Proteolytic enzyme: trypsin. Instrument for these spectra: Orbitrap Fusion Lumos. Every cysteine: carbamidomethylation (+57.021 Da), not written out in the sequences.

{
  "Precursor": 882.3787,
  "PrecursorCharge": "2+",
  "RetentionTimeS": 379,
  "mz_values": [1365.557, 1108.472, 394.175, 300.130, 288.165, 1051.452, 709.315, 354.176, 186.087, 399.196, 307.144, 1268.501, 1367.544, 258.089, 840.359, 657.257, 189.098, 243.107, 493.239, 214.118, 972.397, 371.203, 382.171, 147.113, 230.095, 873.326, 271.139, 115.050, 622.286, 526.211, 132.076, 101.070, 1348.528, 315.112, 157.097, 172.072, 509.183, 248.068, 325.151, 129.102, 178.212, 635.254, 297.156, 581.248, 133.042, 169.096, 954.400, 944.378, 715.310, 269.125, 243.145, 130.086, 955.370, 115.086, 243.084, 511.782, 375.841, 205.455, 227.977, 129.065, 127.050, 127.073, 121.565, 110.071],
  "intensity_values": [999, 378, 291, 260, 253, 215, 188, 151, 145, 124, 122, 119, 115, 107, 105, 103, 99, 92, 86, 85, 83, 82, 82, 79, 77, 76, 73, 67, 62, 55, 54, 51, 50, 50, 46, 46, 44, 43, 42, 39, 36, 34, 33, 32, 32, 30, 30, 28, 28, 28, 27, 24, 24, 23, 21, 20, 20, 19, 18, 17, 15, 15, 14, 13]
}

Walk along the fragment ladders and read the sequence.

Precursor neutral mass is 1762.743 Da (m/z 882.3787, charge state 2+).

y series (read from the C-terminus; start 19.018, water plus a proton):
y1 147.113: +128.095 = K
y2 307.144: +160.031 = C(+57.02)
y3 394.175: +87.031 = S
y4 493.239: +99.064 = V
y5 622.286: +129.047 = E
y6 709.315: +87.029 = S
y7 840.359: +131.044 = M
y8 954.400: +114.041 = N
y9 1051.452: +97.052 = P
y10 1108.472: +57.020 = G
y11 1268.501: +160.029 = C(+57.02)
y12 1365.557: +97.056 = P
Delta mass, final y ion to intact peptide (MH+): 398.19 = an unassigned stretch

b series (read from the N-terminus; start 1.007, a proton):
b ion 157.097: +156.090 = possibly R, or G + V
b ion 214.118: +57.021 = G
b ion 271.139: +57.021 = G
b ion 399.196: +128.057 = Q

Combined: [156.090]GGQPCGPNMSEVSCK. These steps give only the mass of each gap.

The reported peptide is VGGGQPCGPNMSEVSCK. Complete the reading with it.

156.090 = VG (calculated 156.090)
Peptide mass: 1762.744 Da (calculated).

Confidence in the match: confident, 99%
Annotated peaks:
1365.557 y12
1108.472 y10
394.175 y3
300.130 int GGGQ
1051.452 y9
709.315 y6
186.087 int GQ
399.196 b5
307.144 y2
1268.501 y11
258.089 int PC
840.359 y7
243.107 int GGQ
493.239 y4
214.118 b3
371.203 a5
382.171 b5-17
147.113 y1
230.095 int PC-28
271.139 b4
115.050 int GG
622.286 y5
101.070 imm Q
1348.528 y12-17
315.112 int PCG
157.097 b2
172.072 int GGG
248.068 int SC
129.102 a2
133.042 imm C(cam)
954.400 y8
269.125 int GPN
243.145 a4
130.086 y1-17